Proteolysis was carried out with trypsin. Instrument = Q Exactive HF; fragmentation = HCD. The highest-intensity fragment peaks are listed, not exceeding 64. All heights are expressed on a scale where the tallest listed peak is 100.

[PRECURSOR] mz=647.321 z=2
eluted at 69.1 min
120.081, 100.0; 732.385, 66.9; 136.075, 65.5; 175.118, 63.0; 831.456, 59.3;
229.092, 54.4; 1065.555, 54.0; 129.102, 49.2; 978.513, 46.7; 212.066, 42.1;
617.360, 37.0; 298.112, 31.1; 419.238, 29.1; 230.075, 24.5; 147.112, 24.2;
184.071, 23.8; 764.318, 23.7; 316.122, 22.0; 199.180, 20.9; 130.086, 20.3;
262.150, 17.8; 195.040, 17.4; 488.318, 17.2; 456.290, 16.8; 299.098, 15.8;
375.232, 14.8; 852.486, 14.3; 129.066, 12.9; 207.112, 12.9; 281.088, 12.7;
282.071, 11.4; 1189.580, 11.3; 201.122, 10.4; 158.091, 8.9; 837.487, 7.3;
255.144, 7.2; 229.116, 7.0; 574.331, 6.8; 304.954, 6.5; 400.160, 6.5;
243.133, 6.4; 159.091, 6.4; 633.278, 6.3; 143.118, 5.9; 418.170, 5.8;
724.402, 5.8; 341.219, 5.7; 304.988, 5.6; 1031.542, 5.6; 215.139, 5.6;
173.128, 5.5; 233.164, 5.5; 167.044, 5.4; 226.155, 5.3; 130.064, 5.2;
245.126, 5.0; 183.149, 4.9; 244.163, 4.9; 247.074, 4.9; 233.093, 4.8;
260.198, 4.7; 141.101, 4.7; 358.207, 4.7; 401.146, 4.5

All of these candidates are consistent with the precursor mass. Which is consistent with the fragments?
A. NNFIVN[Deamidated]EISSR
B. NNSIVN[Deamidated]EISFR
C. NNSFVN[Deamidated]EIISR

It is C, NNSFVN[Deamidated]EIISR.

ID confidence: 99%
Identified fragments: {"y1 +R": 175.12, "y2 +S": 262.15, "y3 +I": 375.23, "y4 +I": 488.32, "y5 +E": 617.36, "y6 +N[Deamidated]": 732.39, "y7 +V": 831.46, "y8 +F": 978.51, "y9 +S": 1065.56, "b2 +NN": 229.09, "b3 +S": 316.12, "y1-NH3": 158.09, "y2-NH3": 245.13, "y3-NH3": 358.21, "b2-NH3": 212.07, "b3-H2O": 298.11, "b3-NH3": 299.10, "internal IS-CO": 173.13, "internal IS": 201.12, "internal EI-CO": 215.14, "internal EI": 243.13, "imm(F)": 120.08}